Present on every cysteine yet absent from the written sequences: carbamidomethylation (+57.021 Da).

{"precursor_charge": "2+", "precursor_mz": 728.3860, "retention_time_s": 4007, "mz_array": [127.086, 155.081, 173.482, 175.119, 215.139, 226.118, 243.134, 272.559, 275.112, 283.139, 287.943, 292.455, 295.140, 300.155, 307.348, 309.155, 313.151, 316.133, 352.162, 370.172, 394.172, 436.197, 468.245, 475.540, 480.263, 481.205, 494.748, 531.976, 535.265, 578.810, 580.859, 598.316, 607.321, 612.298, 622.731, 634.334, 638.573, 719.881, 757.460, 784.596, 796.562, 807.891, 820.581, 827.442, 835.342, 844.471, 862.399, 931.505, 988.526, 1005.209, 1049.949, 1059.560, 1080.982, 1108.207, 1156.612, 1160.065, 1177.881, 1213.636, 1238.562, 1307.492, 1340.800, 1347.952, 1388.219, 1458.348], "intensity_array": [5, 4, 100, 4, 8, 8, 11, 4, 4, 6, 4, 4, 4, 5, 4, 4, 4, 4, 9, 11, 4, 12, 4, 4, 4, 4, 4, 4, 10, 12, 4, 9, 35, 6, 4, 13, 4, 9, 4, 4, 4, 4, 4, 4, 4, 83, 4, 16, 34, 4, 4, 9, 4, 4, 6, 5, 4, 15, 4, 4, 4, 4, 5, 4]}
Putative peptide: IEGPAGSPIVVCTR (high, 99%)
Calculated mass: 1454.7551 Da; Error: +1.6 ppm; Intensity explained: 55%; Bond coverage: 10 of 13; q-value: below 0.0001; Stretches of unproven order: I1-E2, P8-I9, C12-T13
Ion assignments:
* 175.119 = y1
* 436.197 = y3
* 535.265 = y4
* 634.334 = y5
* 844.471 = y7
* 931.505 = y8
* 988.526 = y9
* 1059.560 = y10
* 1156.612 = y11
* 578.810 = y11(2+)
* 1213.636 = y12
* 607.321 = y12(2+)
* 243.134 = b2
* 300.155 = b3
* 468.245 = b5
* 612.298 = b7
* 827.442 = y7-17
* 598.316 = y12-18(2+)
* 215.139 = a2
* 127.086 = internal GP-28
* 155.081 = internal GP
* 226.118 = internal GPA
* 283.139 = internal GPAG
* 313.151 = internal PAGS

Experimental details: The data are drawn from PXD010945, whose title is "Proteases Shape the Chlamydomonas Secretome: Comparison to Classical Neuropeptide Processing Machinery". The sample material stems from Chlamydomonas reinhardtii. Experimental condition: material: soluble secretome of mating gametes; extract: SDS-PAGE gel slice, tryptic digest. The proteins had been digested by trypsin. For these measurements the instrument was Orbitrap Fusion and fragmentation was done by HCD.